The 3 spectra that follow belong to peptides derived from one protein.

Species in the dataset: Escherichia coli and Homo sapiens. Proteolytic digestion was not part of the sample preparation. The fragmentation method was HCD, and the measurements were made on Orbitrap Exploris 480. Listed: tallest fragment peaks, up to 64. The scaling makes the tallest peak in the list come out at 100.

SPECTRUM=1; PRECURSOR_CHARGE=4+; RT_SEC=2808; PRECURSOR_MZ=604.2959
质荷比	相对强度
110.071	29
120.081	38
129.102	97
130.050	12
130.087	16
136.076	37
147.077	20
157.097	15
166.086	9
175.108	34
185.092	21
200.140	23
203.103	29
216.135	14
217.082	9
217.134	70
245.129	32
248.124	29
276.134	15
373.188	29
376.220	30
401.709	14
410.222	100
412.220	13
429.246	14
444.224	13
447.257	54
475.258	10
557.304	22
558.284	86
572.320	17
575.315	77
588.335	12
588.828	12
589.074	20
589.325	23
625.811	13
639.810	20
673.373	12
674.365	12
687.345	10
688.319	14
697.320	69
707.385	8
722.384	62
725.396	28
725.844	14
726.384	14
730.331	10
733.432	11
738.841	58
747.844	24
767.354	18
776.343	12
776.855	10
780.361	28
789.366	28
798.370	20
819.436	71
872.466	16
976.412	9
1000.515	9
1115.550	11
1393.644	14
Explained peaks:
110.071 → imm H
120.081 → imm F
130.050 → y1-NH3
136.076 → imm Y
147.077 → y1
175.108 → a2
185.092 → b2-H2O
200.140 → int. AK
203.103 → b2
216.135 → int. SK
217.082 → int. DT
217.134 → int. PF-CO
245.129 → int. PF
248.124 → y2
276.134 → int. FQ
373.188 → int. PFQ
376.220 → y3
401.709 → y7-NH3²⁺
410.222 → y7²⁺
429.246 → y4-H2O
444.224 → int. PFQA
447.257 → y4
557.304 → y5-H2O
572.320 → int. PFQAK
575.315 → y5
588.335 → b6
639.810 → b11²⁺
688.319 → b12-H2O²⁺
697.320 → b12²⁺
707.385 → b7-H2O
722.384 → y6
725.396 → b7
738.841 → b13-H2O²⁺
747.844 → b13²⁺
789.366 → b14-H2O²⁺
798.370 → b14²⁺
819.436 → y7
872.466 → b8
1000.515 → b9
1115.550 → b10
1393.644 → b12
Call: TTSKGIHFQDYDTTPFQAKTQ
How sure: almost certain, 99%

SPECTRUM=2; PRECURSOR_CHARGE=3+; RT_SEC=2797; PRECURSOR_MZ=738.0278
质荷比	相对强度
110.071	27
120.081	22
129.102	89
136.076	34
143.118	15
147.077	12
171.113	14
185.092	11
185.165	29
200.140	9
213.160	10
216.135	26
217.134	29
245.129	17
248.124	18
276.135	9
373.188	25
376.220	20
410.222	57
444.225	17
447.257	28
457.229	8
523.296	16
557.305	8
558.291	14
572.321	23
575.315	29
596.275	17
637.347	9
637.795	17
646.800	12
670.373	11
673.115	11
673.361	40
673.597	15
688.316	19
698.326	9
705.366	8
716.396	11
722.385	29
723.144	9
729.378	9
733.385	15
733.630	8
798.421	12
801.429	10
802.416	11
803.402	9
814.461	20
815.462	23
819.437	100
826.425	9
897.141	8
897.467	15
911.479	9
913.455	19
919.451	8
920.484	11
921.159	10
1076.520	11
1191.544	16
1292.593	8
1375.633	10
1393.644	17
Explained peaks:
110.071 → imm H
120.081 → imm F
136.076 → imm Y
143.118 → int. GI-CO
147.077 → y1
171.113 → int. GI
200.140 → int. AK
216.135 → b2
217.134 → int. PF-CO
245.129 → int. PF
248.124 → y2
276.135 → int. FQ
373.188 → int. PFQ
376.220 → y3
410.222 → y7²⁺
444.225 → int. PFQA
447.257 → y4
457.229 → b8²⁺
523.296 → b5
557.305 → y5-H2O
558.291 → y5-NH3
572.321 → int. PFQAK
575.315 → y5
596.275 → b10²⁺
637.795 → b11-H2O²⁺
646.800 → b11²⁺
670.373 → b6
688.316 → b12-H2O²⁺
722.385 → y6
798.421 → b7
801.429 → y7-H2O
802.416 → y7-NH3
819.437 → y7
913.455 → b8
920.484 → y8
1076.520 → b9
1191.544 → b10
1292.593 → b11
1375.633 → b12-H2O
1393.644 → b12
Call: SKGIHFQDYDTTPFQAKTQ
How sure: almost certain, 99%

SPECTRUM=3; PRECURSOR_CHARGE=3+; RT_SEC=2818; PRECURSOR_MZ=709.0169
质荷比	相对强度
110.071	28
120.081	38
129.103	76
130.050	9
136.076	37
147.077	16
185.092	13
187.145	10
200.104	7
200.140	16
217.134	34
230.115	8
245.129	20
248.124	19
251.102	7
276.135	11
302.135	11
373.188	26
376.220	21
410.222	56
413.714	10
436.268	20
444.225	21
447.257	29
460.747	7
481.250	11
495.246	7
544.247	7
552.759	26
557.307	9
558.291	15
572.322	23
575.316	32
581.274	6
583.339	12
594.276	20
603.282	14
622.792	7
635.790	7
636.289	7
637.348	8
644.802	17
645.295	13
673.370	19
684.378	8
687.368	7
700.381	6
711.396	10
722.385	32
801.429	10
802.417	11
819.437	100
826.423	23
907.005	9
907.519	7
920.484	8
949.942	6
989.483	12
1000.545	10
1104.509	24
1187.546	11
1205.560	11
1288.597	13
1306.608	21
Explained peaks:
110.071 → imm H
120.081 → imm F
130.050 → y1-NH3
136.076 → imm Y
147.077 → y1
200.104 → int. QA
200.140 → int. AK
217.134 → int. PF-CO
230.115 → y2-H2O
245.129 → int. PF
248.124 → y2
276.135 → int. FQ
373.188 → int. PFQ
376.220 → y3
410.222 → y7²⁺
413.714 → b7²⁺
436.268 → b4
444.225 → int. PFQA
447.257 → y4
460.747 → y8²⁺
495.246 → b8²⁺
544.247 → b9-NH3²⁺
552.759 → b9²⁺
557.307 → y5-H2O
558.291 → y5-NH3
572.322 → int. PFQAK
575.316 → y5
583.339 → b5
594.276 → b10-H2O²⁺
603.282 → b10²⁺
644.802 → b11-H2O²⁺
645.295 → b11-NH3²⁺
673.370 → int. PFQAKT
711.396 → b6
722.385 → y6
801.429 → y7-H2O
802.417 → y7-NH3
819.437 → y7
826.423 → b7
920.484 → y8
989.483 → b8
1104.509 → b9
1187.546 → b10-H2O
1205.560 → b10
1288.597 → b11-H2O
1306.608 → b11
Call: KGIHFQDYDTTPFQAKTQ
How sure: almost certain, 99%

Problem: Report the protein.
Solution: 15-hydroxyprostaglandin dehydrogenase [NAD(+)] (HPGD, P15428, Homo sapiens).

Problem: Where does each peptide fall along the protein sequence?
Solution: TTSKGIHFQDYDTTPFQAKTQ (246-266), SKGIHFQDYDTTPFQAKTQ (248-266), KGIHFQDYDTTPFQAKTQ (249-266).

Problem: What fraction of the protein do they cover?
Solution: 21 of 266 amino acid residues (8%).